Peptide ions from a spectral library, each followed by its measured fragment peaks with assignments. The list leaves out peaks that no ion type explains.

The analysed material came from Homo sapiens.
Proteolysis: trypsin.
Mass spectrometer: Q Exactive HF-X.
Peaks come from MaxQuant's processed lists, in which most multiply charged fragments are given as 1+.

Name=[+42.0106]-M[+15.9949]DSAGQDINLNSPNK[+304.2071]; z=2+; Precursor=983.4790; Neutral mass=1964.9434
(186.087 6) internal GQ
(190.053 70) b1
(228.134 7) internal IN
(244.093 7) internal QD
(256.093 13) internal DSA-18
(274.103 4) internal DSA
(301.114 15) internal GQD
(305.080 27) b2
(305.214 14) tag ion
(331.125 8) internal DSAG
(343.160 7) internal DIN
(364.117 6) a3
(372.151 10) internal AGQD
(374.102 37) b3-18
(392.112 21) b3
(445.139 44) b4-18
(451.320 35) y1
(456.243 4) internal DINL
(463.149 13) b4
(520.171 10) b5
(565.364 12) y2
(662.417 100) y3
(745.246 7) b7-18
(749.449 47) y4
(763.257 7) b7
(846.465 12) y5-17
(863.492 29) y5
(976.575 13) y6
(1073.592 9) y7-17
(1090.619 17) y7
$$$$
ID confidence: 0.99